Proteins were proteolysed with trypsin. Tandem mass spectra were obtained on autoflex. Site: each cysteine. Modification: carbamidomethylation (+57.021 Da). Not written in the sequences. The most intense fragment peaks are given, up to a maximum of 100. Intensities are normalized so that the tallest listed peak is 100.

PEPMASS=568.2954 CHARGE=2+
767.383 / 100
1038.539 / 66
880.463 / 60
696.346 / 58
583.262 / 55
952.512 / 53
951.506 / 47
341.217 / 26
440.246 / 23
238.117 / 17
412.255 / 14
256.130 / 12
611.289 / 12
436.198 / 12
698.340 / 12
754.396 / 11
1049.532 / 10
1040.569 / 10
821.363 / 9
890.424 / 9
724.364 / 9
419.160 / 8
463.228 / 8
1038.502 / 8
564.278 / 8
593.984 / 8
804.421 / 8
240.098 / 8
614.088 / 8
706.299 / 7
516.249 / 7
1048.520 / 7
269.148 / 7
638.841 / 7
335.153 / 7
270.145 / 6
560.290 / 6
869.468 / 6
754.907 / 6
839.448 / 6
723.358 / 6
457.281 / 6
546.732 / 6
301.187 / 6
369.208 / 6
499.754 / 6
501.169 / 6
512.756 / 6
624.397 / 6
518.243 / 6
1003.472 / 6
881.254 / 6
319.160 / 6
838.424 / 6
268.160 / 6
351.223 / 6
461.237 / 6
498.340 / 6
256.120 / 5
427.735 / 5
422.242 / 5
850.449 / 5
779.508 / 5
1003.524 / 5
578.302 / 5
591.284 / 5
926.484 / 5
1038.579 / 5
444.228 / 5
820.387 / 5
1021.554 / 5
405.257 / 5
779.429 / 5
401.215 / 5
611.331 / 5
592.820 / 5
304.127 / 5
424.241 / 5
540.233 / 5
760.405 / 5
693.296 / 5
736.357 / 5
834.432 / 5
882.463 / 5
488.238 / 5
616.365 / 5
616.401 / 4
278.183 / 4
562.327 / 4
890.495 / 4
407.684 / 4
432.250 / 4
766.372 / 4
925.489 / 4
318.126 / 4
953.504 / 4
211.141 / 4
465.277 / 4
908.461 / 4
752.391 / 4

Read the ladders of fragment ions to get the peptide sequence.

Precursor record: m/z 568.2954 | charge 2+ | neutral mass 1134.576 Da.

y fragments, read from the C-terminus, starting with one water and one proton (19.018):
y2 335.153: +316.135 = a gap that could be C(+57.02) + R
y3 436.198: +101.045 = T
y4 583.262: +147.064 = F
y5 696.346: +113.084 = L/I
y6 767.383: +71.037 = A
y7 880.463: +113.080 = L/I
y8 951.506: +71.043 = A
y9 1038.539: +87.033 = S
What remains between the final y ion and the whole peptide (MH+)? 97.04 = P

b series (read from the N-terminus; start 1.007, a proton):
b 256.130: +255.123 = an unread stretch
b 369.208: +113.078 = L/I
b 440.246: +71.038 = A

Putting the steps together: PSALALFT[316.135 Da]. This is not a full sequence. L stands for leucine or isoleucine, which have the same mass.

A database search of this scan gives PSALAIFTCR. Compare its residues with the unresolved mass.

316.135 Da is C[+57.0215]R, whose residues add up to 316.132.
Its calculated mass is 1134.586 Da, and the precursor gives 1134.576.

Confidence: 99%
Identified fragments: 335.153 = y2, 436.198 = y3, 583.262 = y4, 696.346 = y5, 767.383 = y6, 880.463 = y7, 951.506 = y8, 1038.539 = y9, 256.130 = b3, 369.208 = b4, 440.246 = b5, 318.126 = y2-17, 238.117 = b3-18, 422.242 = b5-18, 341.217 = a4, 412.255 = a5, 952.512 = y8 iso1